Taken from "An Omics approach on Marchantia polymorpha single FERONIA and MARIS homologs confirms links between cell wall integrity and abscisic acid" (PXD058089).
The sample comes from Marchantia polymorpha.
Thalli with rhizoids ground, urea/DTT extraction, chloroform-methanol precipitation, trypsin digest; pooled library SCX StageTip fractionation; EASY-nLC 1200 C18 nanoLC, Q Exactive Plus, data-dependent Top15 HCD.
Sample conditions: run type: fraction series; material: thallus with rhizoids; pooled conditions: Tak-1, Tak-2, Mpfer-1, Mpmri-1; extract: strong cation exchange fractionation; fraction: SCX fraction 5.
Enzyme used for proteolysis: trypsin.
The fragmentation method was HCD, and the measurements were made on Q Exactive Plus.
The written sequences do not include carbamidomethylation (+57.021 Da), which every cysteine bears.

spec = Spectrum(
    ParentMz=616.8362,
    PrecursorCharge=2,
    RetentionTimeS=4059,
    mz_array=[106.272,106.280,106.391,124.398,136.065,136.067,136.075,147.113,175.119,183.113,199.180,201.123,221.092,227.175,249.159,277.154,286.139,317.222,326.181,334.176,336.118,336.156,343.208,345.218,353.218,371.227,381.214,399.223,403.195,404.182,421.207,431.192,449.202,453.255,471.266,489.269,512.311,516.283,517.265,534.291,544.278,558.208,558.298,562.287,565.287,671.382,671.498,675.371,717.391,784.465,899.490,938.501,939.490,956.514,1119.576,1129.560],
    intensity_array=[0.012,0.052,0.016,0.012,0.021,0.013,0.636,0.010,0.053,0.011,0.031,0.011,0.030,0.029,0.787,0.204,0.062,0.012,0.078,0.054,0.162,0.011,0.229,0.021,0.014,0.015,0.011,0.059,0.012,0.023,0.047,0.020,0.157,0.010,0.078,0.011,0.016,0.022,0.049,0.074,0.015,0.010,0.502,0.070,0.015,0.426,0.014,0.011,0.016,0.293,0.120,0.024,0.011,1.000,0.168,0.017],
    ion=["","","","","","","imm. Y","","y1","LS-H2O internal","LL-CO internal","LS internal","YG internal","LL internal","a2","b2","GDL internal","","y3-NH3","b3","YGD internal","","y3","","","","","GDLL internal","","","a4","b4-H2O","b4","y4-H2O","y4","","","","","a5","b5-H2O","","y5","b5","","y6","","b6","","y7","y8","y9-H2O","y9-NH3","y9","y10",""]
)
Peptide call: LYGDLLSQPAR
How sure: 0.99
PTMs: none | Formula: C55H89N15O17 | Calculated monoisotopic mass: 1231.6561 Da | Matched intensity: 93% | Organism: Marchantia polymorpha | Observed mass: 1231.658 Da | Order not shown by the fragments: P9-A10